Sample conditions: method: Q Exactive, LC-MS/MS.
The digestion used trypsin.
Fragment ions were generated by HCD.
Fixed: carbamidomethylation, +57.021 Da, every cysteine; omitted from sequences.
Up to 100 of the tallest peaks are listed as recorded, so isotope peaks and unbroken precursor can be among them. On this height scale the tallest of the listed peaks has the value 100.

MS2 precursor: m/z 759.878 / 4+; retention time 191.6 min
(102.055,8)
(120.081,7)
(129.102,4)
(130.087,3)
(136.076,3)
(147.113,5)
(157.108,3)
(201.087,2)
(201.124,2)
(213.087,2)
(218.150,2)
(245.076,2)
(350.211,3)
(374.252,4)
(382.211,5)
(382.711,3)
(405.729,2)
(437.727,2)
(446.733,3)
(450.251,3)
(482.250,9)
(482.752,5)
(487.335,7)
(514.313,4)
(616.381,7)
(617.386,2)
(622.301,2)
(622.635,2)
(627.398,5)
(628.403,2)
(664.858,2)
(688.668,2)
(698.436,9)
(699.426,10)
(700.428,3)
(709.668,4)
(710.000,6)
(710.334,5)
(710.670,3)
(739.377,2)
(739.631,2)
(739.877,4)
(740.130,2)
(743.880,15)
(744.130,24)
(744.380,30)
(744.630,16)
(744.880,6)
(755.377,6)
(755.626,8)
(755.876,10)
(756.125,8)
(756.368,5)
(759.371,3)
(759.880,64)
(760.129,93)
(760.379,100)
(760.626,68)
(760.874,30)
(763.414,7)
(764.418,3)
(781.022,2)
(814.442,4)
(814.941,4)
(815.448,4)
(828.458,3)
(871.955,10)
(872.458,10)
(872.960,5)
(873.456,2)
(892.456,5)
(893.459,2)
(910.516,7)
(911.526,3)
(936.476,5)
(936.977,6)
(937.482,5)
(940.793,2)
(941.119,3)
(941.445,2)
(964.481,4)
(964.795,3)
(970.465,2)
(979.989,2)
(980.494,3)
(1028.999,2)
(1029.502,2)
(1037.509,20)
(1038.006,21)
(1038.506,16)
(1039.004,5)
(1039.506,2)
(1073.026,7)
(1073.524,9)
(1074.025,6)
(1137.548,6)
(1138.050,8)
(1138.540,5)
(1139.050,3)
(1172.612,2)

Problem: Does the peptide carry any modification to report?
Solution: Yes, the peptide has oxidation on M20.

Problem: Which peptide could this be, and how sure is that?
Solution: RPLFLAPDFDRWLDESDAEM[Oxidation]ELRAK (prob. 99%)

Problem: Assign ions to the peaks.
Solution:
102.055 imm(E)
120.081 imm(F)
129.102 y1-H2O
130.087 y1-NH3
147.113 y1
201.087 internal AE
201.124 y2-NH3
213.087 internal PD
218.150 y2
245.076 internal DE
350.211 y6-CH4SO²⁺
374.252 y3
382.211 y6²⁺
382.711 y6²⁺ isotope
437.727 y7-H2O²⁺
446.733 y7²⁺
450.251 y8-CH4SO²⁺
482.250 y8²⁺
482.752 y8²⁺ isotope
487.335 y4
514.313 b4
616.381 y5
617.386 y5 isotope
622.301 y15³⁺
622.635 y15³⁺ isotope
627.398 b5
628.403 b5 isotope
664.858 b11²⁺
698.436 b6
709.668 y17³⁺
710.000 y17³⁺ isotope
710.334 y17³⁺ 2nd isotope
710.670 y17³⁺ 3rd isotope
743.880 precursor-CH4SO⁴⁺
744.130 precursor-CH4SO⁴⁺ isotope
744.380 precursor-CH4SO⁴⁺ 2nd isotope
744.630 precursor-CH4SO⁴⁺ 3rd isotope
755.377 precursor-H2O⁴⁺
755.626 precursor-NH3⁴⁺
755.876 precursor-NH3⁴⁺ isotope
756.125 precursor-NH3⁴⁺ 2nd isotope
759.880 precursor⁴⁺
760.129 precursor⁴⁺ isotope
760.379 precursor⁴⁺ 2nd isotope
760.626 precursor⁴⁺ 3rd isotope
763.414 y6
764.418 y6 isotope
814.442 b13²⁺
814.941 b13²⁺ isotope
815.448 b13²⁺ 2nd isotope
828.458 y7-CH4SO
871.955 b14²⁺
872.458 b14²⁺ isotope
872.960 b14²⁺ 2nd isotope
873.456 b14²⁺ 3rd isotope
892.456 y7
893.459 y7 isotope
910.516 b8
911.526 b8 isotope
936.476 b15²⁺
936.977 b15²⁺ isotope
937.482 b15²⁺ 2nd isotope
979.989 b16²⁺
980.494 b16²⁺ isotope
1037.509 b17²⁺
1038.006 b17²⁺ isotope
1038.506 b17²⁺ 2nd isotope
1039.004 b17²⁺ 3rd isotope
1073.026 b18²⁺
1073.524 b18²⁺ isotope
1074.025 b18²⁺ 2nd isotope
1137.548 b19²⁺
1138.050 b19²⁺ isotope
1172.612 b10

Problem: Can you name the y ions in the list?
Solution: y1, y2, y3, y4, y5, y6, y7, y8, y15 and y17.

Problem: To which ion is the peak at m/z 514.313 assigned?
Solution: m/z 514.313 corresponds to b4, i.e. the first 4 residues (RPLF), charge 1+.

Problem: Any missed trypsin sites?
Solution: Cleavage did not occur after R11 and R23; the total is 2.

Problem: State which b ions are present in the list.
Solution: b4, b5, b6, b8, b10, b11, b13, b14, b15, b16, b17, b18 and b19.